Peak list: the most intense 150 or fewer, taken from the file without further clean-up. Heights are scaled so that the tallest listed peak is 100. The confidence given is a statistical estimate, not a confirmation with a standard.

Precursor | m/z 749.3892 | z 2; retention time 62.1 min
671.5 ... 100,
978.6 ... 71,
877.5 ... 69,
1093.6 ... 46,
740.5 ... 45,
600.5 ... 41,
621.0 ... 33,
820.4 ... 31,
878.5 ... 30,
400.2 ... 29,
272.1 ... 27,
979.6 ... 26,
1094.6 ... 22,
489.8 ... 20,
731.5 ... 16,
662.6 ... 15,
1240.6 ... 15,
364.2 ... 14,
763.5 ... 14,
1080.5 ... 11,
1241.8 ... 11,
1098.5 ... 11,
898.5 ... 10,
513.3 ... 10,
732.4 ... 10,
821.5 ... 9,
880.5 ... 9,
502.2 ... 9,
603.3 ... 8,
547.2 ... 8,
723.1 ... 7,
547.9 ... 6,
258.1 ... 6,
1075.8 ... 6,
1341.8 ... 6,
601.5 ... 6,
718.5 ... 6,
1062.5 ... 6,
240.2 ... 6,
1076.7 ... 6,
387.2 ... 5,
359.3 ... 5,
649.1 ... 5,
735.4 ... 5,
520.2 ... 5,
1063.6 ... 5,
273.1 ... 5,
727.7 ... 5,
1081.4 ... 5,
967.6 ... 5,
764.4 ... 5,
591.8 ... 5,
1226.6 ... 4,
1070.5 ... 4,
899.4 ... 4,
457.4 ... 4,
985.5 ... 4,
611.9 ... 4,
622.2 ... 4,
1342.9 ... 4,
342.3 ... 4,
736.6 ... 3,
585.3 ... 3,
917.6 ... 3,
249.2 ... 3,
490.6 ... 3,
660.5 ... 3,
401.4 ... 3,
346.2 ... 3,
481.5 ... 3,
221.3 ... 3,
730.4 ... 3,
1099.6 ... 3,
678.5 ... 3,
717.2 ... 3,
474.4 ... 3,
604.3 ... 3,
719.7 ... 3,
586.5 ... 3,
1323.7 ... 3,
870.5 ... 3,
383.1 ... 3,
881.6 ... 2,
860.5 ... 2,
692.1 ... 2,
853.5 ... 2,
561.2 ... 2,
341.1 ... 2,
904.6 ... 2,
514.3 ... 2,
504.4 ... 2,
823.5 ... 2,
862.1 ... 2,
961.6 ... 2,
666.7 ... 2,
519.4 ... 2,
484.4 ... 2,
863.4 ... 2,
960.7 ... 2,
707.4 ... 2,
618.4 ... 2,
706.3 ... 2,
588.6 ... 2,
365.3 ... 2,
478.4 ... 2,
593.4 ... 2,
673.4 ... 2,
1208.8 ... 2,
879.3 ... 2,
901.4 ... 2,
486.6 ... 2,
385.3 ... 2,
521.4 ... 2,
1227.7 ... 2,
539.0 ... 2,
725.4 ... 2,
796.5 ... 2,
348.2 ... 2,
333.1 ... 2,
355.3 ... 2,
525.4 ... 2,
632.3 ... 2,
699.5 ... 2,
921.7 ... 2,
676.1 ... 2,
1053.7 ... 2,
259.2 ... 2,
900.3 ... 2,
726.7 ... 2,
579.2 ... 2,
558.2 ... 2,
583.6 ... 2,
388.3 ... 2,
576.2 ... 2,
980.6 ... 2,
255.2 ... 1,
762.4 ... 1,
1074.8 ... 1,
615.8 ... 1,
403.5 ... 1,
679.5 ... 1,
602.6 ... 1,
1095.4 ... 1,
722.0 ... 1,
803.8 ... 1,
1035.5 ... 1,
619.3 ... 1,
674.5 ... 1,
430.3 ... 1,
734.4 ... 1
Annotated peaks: b3 258.1 | y2 272.1 | b4-H2O 387.2 | b4-H2O M+1 388.3 | y3 400.2 | y3 M+1 401.4 | y9++ 489.8 | b5-H2O 502.2 | y4 513.3 | y4 M+1 514.3 | b5 520.2 | y10++ 547.2 | y5 600.5 | y5 M+1 601.5 | b6-H2O 603.3 | y11++ 621.0 | b13++ or y12-H2O++ 662.6 | y12++ 671.5 | b8-H2O 717.2 | b8 735.4 | p-H2O++ 740.5 | y6 763.5 | y6 M+1 764.4 | y7 820.4 | y7 M+1 821.5 | y8-NH3 860.5 | y8 877.5 | y8 M+1 878.5 | b9-H2O 880.5 | b9-H2O M+1 881.6 | b9 898.5 | b9 M+1 899.4 | y9-NH3 961.6 | y9 978.6 | y9 M+1 979.6 | b10 985.5 | a11 1070.5 | b11-H2O 1080.5 | b11-H2O M+1 1081.4 | y10 1093.6 | y10 M+1 1094.6 | b11 1098.5 | b11 M+1 1099.6 | b12 1226.6 | b12 M+1 1227.7 | y11 1240.6 | y11 M+1 1241.8
Top hit: GVTFDTGGYSIKPR (confident)
Elemental formula: C67H104N18O21
Calculated mass: 1496.7623 Da
Share of listed intensity explained: 73%
Bonds covered: 11 of 13
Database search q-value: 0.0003
Protein match: Probable cytosol aminopeptidase (pepA, A0A7V9Z7X7)
Taxon: Thermaerobacillus caldiproteolyticus
Neutral mass: 1496.764 Da
Order not shown by the fragments: G1-V2, P13-R14

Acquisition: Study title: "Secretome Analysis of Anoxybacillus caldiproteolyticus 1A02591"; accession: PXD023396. Organism of origin: Thermaerobacillus caldiproteolyticus. Recorded for this sample: strain: 1A02591; material: culture supernatant (secretome); medium: casein medium (0.3% casein, 0.2% yeast extract, artificial seawater, pH 7.5); time: 12 h growth at 55°C; extract: TCA/acetone precipitated proteins, trypsin digest; genome: JAEILW000000000. Proteins were digested with trypsin. MS/MS on LTQ Orbitrap Elite, fragmentation by CID. MS2 resolution: low (0.5 m/z tolerance).